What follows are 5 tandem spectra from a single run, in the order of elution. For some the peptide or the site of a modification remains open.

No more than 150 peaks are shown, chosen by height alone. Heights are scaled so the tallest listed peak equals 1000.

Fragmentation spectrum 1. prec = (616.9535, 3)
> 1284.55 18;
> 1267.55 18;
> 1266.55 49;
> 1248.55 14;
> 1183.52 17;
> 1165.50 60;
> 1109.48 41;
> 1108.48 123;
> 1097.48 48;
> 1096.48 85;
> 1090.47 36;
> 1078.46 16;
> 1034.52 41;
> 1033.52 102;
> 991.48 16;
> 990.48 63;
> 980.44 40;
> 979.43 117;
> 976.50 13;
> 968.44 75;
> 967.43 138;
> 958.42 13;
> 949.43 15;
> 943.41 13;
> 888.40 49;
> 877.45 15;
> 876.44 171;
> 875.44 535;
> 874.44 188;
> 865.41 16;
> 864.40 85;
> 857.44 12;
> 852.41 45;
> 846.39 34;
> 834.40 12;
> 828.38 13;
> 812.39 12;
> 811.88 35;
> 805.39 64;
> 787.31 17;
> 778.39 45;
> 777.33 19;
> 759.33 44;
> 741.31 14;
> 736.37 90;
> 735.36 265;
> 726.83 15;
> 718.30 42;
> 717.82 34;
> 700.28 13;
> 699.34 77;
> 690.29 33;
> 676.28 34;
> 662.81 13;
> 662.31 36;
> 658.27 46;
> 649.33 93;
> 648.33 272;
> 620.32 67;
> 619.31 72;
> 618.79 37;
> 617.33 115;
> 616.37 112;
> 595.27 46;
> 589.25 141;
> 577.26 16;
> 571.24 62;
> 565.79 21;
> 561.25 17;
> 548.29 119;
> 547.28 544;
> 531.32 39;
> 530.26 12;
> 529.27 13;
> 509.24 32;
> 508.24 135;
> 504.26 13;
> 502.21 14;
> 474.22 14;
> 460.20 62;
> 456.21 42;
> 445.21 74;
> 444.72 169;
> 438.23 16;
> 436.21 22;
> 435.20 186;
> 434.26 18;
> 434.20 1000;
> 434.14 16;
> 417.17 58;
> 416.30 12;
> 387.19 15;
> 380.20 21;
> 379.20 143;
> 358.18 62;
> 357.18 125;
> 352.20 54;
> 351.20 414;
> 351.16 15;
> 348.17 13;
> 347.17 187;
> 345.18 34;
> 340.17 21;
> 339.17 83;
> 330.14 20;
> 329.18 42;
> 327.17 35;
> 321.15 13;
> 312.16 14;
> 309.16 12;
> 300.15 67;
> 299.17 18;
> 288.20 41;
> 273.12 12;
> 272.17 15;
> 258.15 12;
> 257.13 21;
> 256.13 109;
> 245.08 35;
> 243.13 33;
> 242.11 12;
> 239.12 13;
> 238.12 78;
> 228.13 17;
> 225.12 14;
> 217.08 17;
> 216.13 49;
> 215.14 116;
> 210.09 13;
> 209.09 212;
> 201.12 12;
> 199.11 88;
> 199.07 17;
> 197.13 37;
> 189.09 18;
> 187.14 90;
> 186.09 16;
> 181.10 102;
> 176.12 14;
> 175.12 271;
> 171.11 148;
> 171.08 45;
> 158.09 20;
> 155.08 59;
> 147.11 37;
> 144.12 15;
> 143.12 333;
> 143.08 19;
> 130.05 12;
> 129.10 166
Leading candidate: EPGLESKEDESTISGDR
Match confidence: 99%
Next best: none close
Calculated mass: 1847.8385 Da
Matched intensity: 59%
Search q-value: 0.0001
Order not shown by the fragments: E1-P2, G3-L4, G15-D16
What each peak is: y4 = 434.20; y5 = 547.28; internal GL-CO = 143.12; y6 = 648.33; y1 = 175.12; y7 = 735.36; b2-H2O = 209.09; y3 = 347.17; y4+i = 435.20; internal GL = 171.11; b4-H2O = 379.20; b9-H2O = 967.43; b5-H2O = 508.24; y10 = 1108.48; y5+i = 548.29; y9 = 979.43; internal TI = 215.14; a3 = 256.13; y6+i = 649.33; internal TI-CO = 187.14; y7+i = 736.37; a2 = 199.11; b10-H2O = 1096.48; y8 = 864.40; b9-H2O+i = 968.44; internal SKED = 460.20; internal PG = 155.08; y4-NH3 = 417.17; internal SK = 216.13; b10-H2O+i = 1097.48; b6-H2O = 595.27; b8-H2O = 852.41; internal ST-H2O = 171.08; y10+i = 1109.48; y9+i = 980.44; y11(2+) = 618.79; internal TI-H2O = 197.13; y12(2+) = 662.31; y10-H2O = 1090.47; internal ED = 245.08; internal ESK-H2O = 327.17; y15(2+) = 811.88; internal ESK = 345.18; y8-H2O = 846.39; y13-H2O(2+) = 717.82; b5-H2O+i = 509.24; y4+2i = 436.21; a3+i = 257.13; b4-H2O+i = 380.20; y3-NH3 = 330.14; y1-NH3 = 158.09; internal ST = 189.09; b12-H2O = 1284.55; internal ES = 217.08; internal ES-H2O = 199.07; y8+i = 865.41; internal GLES = 387.19; y13(2+) = 726.83; internal GL-CO+i = 144.12; internal KEDE = 502.21; y1+i = 176.12; internal ESKE = 474.22; y5-H2O = 529.27; y3+i = 348.17; y12(2+)+i = 662.81; b2-H2O+i = 210.09; internal KE = 258.15; y5-NH3 = 530.26; y2-NH3 = 273.12; internal IS = 201.12
Likely interfering peptide: EIGQSVDEVEK, 2+, precursor 616.80. Ions: y1 = 147.11; b2 = 243.13; b3 = 300.15; y4 = 504.26; y7 = 805.39; y9 = 990.48

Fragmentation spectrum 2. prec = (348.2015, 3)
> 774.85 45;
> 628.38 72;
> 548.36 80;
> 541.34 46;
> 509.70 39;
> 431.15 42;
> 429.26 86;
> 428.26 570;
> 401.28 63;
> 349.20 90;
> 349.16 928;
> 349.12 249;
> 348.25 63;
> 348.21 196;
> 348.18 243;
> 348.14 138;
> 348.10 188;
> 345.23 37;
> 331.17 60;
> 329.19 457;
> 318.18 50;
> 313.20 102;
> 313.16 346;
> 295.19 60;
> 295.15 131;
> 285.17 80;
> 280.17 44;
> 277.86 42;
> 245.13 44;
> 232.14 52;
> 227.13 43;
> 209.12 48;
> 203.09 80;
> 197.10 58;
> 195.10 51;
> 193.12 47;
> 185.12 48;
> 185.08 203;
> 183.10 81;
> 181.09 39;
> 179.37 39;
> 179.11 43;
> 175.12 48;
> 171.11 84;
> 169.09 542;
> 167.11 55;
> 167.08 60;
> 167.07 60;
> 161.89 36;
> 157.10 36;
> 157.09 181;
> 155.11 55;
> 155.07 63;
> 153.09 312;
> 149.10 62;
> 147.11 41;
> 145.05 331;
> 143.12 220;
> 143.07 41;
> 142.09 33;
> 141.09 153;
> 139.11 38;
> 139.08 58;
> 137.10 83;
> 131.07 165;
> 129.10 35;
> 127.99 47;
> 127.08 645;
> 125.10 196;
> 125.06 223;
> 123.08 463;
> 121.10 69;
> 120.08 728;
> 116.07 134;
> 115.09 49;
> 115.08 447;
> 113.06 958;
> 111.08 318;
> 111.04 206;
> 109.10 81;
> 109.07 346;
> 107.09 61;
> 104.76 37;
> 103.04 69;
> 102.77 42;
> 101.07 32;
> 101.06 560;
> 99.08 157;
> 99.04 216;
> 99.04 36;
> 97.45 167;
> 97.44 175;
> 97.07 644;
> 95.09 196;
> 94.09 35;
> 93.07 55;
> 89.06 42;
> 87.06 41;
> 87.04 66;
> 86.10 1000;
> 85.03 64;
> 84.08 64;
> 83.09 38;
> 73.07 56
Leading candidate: RAGKPFGPGR
Match confidence: 40%
Next best: none close
What each peak is: imm F = 120.08; y3 = 329.19; b3 = 285.17; imm K-NH3 = 84.08; y2 = 232.14; y1 = 175.12

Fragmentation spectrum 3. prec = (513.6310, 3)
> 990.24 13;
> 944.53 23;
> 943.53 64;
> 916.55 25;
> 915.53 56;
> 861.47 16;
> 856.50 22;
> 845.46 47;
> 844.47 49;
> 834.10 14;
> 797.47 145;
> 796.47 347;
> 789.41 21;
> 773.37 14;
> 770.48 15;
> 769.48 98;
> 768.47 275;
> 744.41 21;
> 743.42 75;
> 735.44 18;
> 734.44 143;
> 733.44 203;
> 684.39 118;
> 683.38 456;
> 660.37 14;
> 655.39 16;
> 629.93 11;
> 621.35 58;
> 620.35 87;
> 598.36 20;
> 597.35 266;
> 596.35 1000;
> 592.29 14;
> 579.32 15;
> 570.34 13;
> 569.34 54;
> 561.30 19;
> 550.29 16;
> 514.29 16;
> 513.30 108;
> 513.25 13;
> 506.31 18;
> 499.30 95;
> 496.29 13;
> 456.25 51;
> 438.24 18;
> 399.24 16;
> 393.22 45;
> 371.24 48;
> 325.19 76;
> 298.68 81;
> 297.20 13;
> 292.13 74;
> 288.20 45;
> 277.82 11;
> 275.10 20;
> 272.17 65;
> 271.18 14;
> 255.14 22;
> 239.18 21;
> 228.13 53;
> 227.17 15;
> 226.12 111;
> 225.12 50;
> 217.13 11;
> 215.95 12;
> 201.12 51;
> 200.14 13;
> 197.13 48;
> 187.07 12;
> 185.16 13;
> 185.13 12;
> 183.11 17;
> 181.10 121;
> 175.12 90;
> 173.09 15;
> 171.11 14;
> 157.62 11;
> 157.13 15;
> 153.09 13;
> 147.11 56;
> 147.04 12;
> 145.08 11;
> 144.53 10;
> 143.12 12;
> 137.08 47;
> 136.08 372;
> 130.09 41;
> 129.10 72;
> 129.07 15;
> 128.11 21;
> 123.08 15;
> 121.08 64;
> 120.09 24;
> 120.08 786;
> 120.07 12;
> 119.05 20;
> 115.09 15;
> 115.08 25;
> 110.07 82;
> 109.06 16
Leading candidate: RPTTLNLFPQVPR
Match confidence: 99%
Next best: none close
Calculated mass: 1537.8729 Da
Matched intensity: 65%
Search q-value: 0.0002
Protein: C-Jun-amino-terminal kinase-interacting protein 1 (Mapk8ip1, Q9WVI9)
Protein positions: 156-168
Order not shown by the fragments: R1-T4
What each peak is: y5 = 596.35; imm F = 120.08; b6 = 683.38; b7 = 796.47; a7 = 768.47; y5+i = 597.35; b7+i = 797.47; b6+i = 684.39; internal PQ = 226.12; a7+i = 769.48; y4 = 499.30; y1 = 175.12; y5(2+) = 298.68; internal PQV = 325.19; y6 = 743.42; y2 = 272.17; imm F+i = 121.08; b8 = 943.53; a8 = 915.53; b5 = 569.34; internal LN = 228.13; b4 = 456.25; internal VP = 197.13; y3 = 371.24; b8+i = 944.53; y7 = 856.50; y2-NH3 = 255.14; y5+2i = 598.36; b4-H2O = 438.24; a6 = 655.39; a7+2i = 770.48; y5-NH3 = 579.32; internal LN-CO = 200.14; b5+i = 570.34

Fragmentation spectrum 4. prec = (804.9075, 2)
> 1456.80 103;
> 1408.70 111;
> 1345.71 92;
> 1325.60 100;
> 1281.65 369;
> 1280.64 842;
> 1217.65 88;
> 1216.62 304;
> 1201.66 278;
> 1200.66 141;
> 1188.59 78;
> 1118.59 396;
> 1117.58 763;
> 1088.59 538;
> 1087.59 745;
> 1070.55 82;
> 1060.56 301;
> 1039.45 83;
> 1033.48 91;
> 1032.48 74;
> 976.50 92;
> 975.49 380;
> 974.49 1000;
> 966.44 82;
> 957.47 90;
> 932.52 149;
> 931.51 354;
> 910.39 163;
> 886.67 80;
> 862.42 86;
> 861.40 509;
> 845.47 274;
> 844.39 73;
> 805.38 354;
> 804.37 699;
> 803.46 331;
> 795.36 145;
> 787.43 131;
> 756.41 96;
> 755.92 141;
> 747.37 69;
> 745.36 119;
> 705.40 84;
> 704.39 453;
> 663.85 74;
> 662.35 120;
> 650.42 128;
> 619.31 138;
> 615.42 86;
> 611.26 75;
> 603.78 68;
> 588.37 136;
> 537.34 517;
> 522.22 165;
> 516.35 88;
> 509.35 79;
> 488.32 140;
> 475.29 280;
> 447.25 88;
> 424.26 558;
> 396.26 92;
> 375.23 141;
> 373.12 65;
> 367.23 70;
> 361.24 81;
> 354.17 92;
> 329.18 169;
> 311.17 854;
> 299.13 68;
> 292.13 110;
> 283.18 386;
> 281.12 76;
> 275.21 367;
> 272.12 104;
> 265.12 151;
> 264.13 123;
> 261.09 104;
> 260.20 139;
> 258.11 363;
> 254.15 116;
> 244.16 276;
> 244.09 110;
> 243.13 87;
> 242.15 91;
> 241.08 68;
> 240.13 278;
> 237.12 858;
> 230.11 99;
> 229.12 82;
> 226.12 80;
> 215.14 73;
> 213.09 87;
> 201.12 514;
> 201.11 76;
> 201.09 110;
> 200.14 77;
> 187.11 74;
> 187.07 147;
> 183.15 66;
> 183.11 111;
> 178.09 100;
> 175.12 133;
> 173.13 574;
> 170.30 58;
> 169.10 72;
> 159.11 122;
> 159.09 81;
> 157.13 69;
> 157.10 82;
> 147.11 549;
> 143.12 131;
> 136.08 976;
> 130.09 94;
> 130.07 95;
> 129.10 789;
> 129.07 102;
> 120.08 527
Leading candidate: TYQELEQEINTLK
Match confidence: 99%
Next best: none close
Calculated mass: 1607.8043 Da
Matched intensity: 30%
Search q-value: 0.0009
Protein: RAS guanyl-releasing protein 1 (Rasgrp1, Q9Z1S3)
Protein positions: 745-757
Order not shown by the fragments: T1-Y2, Q7-E8
What each peak is: y8 = 974.49; imm Y = 136.08; a2 = 237.12; y1-H2O = 129.10; y9 = 1087.59; y1 = 147.11; y9+i = 1088.59; y8+i = 975.49; y10 = 1216.62; y4 = 475.29; y7 = 845.47; b4 = 522.22; b2 = 265.12; y2 = 260.20; y5 = 588.37; y1-NH3 = 130.09; y8+2i = 976.50; y8-NH3 = 957.47; y9-NH3 = 1070.55; y3 = 361.24; y11-H2O(2+) = 663.85
Likely interfering peptide: SLQYGEQVSEILSR, 2+, precursor 804.92. Ions: y1 = 175.12; b2 = 201.12; b3 = 329.18; y3 = 375.23; y4 = 488.32; y6 = 704.39; y7 = 803.46; y8 = 931.51; y9 = 1060.56; y10 = 1117.58; y11 = 1280.64; y12 = 1408.70

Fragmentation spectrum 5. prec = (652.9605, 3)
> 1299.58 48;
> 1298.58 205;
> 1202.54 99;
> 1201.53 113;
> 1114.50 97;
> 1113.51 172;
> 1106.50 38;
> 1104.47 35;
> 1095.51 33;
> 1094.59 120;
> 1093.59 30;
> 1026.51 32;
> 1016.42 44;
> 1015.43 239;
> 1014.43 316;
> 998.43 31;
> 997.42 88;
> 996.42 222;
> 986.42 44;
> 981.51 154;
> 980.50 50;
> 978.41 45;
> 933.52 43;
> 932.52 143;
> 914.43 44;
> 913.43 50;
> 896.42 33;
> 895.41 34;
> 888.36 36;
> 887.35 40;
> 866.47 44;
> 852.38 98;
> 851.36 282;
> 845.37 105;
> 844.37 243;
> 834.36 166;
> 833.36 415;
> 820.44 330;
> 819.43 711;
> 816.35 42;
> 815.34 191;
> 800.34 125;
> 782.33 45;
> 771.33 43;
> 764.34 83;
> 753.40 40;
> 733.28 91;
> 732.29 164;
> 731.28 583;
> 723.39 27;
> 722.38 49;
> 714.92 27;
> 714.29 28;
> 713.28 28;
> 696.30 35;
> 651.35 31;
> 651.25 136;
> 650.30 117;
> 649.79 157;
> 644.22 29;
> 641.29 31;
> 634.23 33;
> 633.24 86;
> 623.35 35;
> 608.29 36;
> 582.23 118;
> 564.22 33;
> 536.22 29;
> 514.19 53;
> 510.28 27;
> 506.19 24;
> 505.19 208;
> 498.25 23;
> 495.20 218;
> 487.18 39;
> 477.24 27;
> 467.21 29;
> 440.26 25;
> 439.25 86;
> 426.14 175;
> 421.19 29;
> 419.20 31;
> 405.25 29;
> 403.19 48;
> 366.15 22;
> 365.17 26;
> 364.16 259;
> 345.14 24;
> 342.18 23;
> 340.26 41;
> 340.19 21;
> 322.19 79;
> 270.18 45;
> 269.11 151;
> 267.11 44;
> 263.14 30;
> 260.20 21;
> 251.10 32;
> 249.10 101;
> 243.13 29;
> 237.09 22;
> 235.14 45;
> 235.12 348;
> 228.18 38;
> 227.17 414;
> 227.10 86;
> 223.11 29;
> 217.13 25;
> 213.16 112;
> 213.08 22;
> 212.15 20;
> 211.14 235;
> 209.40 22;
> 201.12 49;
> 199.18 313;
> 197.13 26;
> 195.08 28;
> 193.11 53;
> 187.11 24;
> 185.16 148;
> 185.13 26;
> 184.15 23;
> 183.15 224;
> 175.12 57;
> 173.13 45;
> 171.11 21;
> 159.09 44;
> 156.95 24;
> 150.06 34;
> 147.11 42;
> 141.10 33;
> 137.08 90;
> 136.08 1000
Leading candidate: HPWDDISYVLPEHMSM
Match confidence: 99%
Next best: none close
Calculated mass: 1955.8546 Da
Matched intensity: 47%
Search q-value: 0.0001
Protein: ATP-citrate synthase (Acly, Q91V92)
Protein positions: 1076-1091
Order not shown by the fragments: H1-P2, H13-M14
What each peak is: imm Y = 136.08; y6 = 731.28; b7-H2O = 833.36; b2 = 235.12; b8 = 1014.43; b7 = 851.36; internal PEH = 364.16; y7 = 844.37; b8+i = 1015.43; b8-H2O = 996.42; internal PEHM = 495.20; y4 = 505.19; b9 = 1113.51; b7-H2O+i = 834.36; y6+i = 732.29; b5 = 651.25; internal PEHMS = 582.23; y7+i = 845.37; imm Y+i = 137.08; b8-H2O+i = 997.42; internal VLPE = 439.25; b5-H2O = 633.24; b6 = 764.34; internal PWDD = 514.19; b3-H2O = 403.19; imm W = 159.09; y4-H2O = 487.18; y9 = 1106.50; y1 = 150.06; b15-H2O(2+) = 895.41; y5 = 634.23; b8-H2O+2i = 998.43; b4 = 536.22; b3 = 421.19; y6-H2O = 713.28; internal LPEH = 477.24; internal PEH+i = 365.17; internal VLPE+i = 440.26; y4+i = 506.19; y2 = 237.09; y6(2+) = 366.15; internal LPE = 340.19

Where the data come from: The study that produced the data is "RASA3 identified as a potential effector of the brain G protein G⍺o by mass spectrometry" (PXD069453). Origin (species): Mus musculus. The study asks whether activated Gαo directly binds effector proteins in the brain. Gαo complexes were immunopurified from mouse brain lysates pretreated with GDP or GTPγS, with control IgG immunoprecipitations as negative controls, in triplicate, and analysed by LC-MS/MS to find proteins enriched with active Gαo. Experimental condition: material: whole brain lysate immunoprecipitate; treatment: anti-Gαo IP, GTPγS; dose: 100 µM nucleotide; extract: gel plug in-gel tryptic digest. Digestion enzyme: trypsin. MS2 spectra: HCD, acquired on Q Exactive Plus.